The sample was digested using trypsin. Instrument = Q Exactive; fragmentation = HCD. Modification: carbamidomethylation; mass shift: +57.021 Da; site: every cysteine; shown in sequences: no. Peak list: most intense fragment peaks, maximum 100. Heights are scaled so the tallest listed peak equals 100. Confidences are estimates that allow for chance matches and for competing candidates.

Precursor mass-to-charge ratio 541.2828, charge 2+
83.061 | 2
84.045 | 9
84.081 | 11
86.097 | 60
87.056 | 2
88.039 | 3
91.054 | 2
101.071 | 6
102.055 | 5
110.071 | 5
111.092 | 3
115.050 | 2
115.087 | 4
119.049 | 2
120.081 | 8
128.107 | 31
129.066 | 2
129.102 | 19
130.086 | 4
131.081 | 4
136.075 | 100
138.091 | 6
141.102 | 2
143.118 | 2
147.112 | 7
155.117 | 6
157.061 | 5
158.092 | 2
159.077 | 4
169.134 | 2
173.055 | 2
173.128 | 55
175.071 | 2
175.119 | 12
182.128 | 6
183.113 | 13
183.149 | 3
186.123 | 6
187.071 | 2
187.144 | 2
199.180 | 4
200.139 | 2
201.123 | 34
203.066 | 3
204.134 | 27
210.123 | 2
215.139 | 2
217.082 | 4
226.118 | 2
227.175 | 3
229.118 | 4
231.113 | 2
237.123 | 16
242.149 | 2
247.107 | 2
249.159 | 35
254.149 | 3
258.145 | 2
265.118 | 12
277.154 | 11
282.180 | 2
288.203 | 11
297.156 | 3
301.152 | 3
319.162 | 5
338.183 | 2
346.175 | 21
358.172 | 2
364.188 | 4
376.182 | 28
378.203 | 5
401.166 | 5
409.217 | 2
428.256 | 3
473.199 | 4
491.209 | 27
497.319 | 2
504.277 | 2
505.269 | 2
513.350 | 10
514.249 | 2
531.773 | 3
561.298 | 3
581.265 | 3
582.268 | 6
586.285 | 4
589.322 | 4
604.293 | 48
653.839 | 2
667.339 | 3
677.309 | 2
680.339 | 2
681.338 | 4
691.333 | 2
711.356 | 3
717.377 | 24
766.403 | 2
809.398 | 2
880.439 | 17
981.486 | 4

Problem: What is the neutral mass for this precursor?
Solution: From (m/z − 1.00728) × 2 we get 1080.551 Da.

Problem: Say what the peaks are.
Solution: 175.119 is y_1, 288.203 is y_2, 504.277 is y_4, 667.339 is y_5, 766.403 is y_6, 217.082 is b_2, 158.092 is y_1-NH3, 84.045 is E-H2O immonium, 86.097 is L/I immonium, 88.039 is D immonium, 102.055 is E immonium, 136.075 is Y immonium

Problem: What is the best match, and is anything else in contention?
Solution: TDVVYSEIR, probability 90%

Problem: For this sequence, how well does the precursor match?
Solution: The calculated value is m/z 541.2798, and the resulting error is +5.5 ppm.

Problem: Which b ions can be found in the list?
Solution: b2.

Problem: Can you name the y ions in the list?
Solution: y1, y2, y4, y5 and y6.

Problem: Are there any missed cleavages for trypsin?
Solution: There are none.